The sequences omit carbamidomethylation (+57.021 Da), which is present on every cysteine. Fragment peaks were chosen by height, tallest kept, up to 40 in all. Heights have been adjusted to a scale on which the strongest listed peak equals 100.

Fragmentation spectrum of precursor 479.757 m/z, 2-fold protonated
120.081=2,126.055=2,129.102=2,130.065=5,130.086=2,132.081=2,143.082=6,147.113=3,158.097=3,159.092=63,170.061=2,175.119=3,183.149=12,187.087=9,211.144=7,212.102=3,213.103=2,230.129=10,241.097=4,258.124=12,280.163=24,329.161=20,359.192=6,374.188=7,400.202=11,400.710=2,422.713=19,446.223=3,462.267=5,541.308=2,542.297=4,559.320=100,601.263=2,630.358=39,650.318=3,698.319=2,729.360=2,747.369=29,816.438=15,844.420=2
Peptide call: AAWAPSVTR (0.99)
PTMs: none | Share of listed intensity explained: 70% | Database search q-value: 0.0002 | Observed mass: 957.499 Da | Order taken from the database: S6-T8
Marked peaks: b2+ 143.082, imm W 159.092, y1+ 175.119, internal AW-CO 230.129, internal AW 258.124, y5++ 280.163, b3+ 329.161, b4+ 400.202, y4+ 462.267, y5-H2O+ 541.308, y5-NH3+ 542.297, y5+ 559.320, y6+ 630.358, y7+ 816.438
Likely also present: LPPGFSPDK (2+), giving y1+ 147.113, b2+ 211.144, y3+ 359.192, y4+ 446.223, y6+ 650.318, y7+ 747.369, y8+ 844.420

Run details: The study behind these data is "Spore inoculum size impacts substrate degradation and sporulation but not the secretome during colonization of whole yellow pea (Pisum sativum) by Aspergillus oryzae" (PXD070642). The study covers Lathyrus oleraceus and Aspergillus oryzae RIB40. Sample details: material: aqueous extract of colonized pea; time: 7 days; medium: whole yellow pea (solid-state fermentation). Protease for the digest: trypsin. Acquisition was done on Orbitrap Exploris 480.